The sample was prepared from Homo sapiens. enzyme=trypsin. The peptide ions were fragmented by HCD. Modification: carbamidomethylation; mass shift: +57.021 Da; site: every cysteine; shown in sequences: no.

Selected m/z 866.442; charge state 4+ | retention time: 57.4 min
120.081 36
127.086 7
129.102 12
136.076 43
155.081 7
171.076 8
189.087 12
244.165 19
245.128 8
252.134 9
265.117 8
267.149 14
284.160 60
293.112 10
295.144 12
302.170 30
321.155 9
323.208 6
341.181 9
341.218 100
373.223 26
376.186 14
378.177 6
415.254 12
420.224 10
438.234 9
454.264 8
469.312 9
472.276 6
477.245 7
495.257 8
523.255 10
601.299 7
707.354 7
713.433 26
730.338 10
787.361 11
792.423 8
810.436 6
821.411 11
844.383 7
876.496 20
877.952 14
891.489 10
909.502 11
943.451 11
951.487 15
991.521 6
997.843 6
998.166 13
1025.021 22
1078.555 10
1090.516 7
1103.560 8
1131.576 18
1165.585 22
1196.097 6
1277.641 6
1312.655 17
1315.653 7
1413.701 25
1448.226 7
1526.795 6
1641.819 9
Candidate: STILGPPGSVYEGGVFFLDITFSSDYPFKPPK [99%]
Modified residues: none; Explained intensity: 86%; Bonds covered: 24 of 31
Fragment matches: 341.22 [y3] | 284.16 [b3-H2O] | 136.08 [Imm-Y] | 120.08 [Imm-F] | 302.17 [b3] | 373.22 [int. PFK] | 713.43 [y6] | 1413.70 [y12] | 1025.02 [y17^2] | 1165.59 [y10] | 876.50 [y7] | 244.17 [y2] | 1131.58 [y20^2] | 1312.66 [y11] | 951.49 [y16^2] | 267.15 [int. FF-CO] | 877.95 [y15^2] | 376.19 [int. FLD] | 415.25 [b4] | 189.09 [b2] | 129.10 [y1-H2O] | 295.14 [int. FF] | 909.50 [b10] | 821.41 [y14^2] | 293.11 [int. YE] | 1078.56 [y9] | 523.26 [int. FFLD] | 891.49 [b10-H2O] | 252.13 [int. GPP] | 341.18 [int. PGSV] | 1641.82 [y14] | 438.23 [int. PPGSV] | 469.31 [y4] | 245.13 [int. PF] | 454.26 [b5-H2O] | 171.08 [b2-H2O] | 265.12 [int. YE-CO] | 792.42 [b9-H2O] | 707.35 [y12^2] | 1315.65 [b14] | 601.30 [int. PPGSVY] | 127.09 [int. GP-CO] | 155.08 [int. GP] | 991.52 [y8] | 1526.80 [y13] | 1196.10 [y21^2] | 810.44 [b9] | 472.28 [b5] | 323.21 [y3-H2O]